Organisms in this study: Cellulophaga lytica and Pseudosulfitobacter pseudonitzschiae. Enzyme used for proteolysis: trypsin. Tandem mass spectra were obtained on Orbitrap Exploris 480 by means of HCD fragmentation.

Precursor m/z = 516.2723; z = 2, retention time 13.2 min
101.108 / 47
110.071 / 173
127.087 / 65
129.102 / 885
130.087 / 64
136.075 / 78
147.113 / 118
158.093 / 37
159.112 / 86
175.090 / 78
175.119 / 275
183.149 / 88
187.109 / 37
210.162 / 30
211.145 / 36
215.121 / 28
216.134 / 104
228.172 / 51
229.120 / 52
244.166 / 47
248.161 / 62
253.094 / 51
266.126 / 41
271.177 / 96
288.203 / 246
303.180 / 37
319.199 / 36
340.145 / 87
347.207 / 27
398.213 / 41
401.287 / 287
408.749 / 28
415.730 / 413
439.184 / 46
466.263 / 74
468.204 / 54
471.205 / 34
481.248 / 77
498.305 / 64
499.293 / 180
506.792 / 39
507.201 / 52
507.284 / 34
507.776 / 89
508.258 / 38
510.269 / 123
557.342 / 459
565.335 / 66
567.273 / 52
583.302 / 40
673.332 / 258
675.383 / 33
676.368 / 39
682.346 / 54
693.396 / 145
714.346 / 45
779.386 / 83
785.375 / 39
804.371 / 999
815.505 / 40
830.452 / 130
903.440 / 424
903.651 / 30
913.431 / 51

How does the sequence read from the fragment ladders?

Precursor at m/z 516.2723 and 2+, hence neutral mass 1030.530 Da.

Series: y; read from: C-terminus; start: water plus a proton (19.018):
y1 175.119: +156.101 = R
y3 347.207: +172.088 = a gap (could be A + T, in either order)
y4 510.269: +163.062 = Y
y5 673.332: +163.063 = Y
y6 804.371: +131.039 = M
y7 903.440: +99.069 = V
Remaining mass between the last y ion and MH+: 128.10 = K

Putting the steps together: KVMYY[172.088]R. This is not a full sequence.

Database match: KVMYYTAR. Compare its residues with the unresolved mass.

The gap of 172.088 is TA, calculated 172.085.
The whole peptide comes to 1030.527 Da, against 1030.530 measured.

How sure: very strong
What each peak is: {"a1": 101.108, "Y immonium": 136.075, "y1-17": 158.093, "y1": 175.119, "b2-18": 210.162, "b2-17": 211.145, "b2": 228.172, "y3": 347.207, "y4": 510.269, "y5": 673.332, "y6": 804.371, "y7": 903.440}